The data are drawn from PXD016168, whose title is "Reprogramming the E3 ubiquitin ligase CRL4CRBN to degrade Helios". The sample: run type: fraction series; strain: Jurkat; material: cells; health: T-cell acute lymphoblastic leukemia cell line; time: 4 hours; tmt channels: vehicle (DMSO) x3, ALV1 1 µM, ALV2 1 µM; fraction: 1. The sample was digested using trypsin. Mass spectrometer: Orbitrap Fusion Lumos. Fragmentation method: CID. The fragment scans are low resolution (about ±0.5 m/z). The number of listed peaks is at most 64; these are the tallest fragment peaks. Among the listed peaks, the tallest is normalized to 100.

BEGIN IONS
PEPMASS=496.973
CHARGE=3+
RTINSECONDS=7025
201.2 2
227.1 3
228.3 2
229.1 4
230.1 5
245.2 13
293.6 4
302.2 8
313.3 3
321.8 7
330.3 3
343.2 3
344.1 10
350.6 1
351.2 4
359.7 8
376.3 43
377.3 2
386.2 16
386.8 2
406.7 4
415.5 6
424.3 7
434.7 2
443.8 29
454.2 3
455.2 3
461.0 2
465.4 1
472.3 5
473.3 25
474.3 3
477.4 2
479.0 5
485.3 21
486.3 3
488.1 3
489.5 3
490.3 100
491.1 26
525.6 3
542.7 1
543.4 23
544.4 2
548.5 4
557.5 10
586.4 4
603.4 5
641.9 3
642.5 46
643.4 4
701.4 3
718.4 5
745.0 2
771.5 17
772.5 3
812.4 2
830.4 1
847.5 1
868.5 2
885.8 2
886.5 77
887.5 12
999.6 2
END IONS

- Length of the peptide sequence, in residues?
  Its length is 9 residues.

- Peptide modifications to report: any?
  Yes. To report: a TMT 6/10/11-plex tag on the N-terminus and a TMT 6/10/11-plex tag on K9.

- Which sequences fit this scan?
  [TMT6plex]-RVTGWGNLK[TMT6plex]
ID confidence: confident

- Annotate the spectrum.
  376.3 y1, 489.5 y2, 245.2 y2++, 603.4 y3, 302.2 y3++, 386.2 b1, 485.3 b2, 886.5 b6, 443.8 b6++, 557.5 b8++, 472.3 y2-NH3, 543.4 y8-H2O++, 377.3 y1 13C, 486.3 b2 13C, 887.5 b6 13C

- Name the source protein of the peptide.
  Prothrombin (F2, P00734), residues 500 to 508.

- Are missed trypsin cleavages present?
  Count: 1. Location: after R1.

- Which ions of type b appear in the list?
  b1, b2, b6 and b8.

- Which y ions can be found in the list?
  y1, y2 and y3.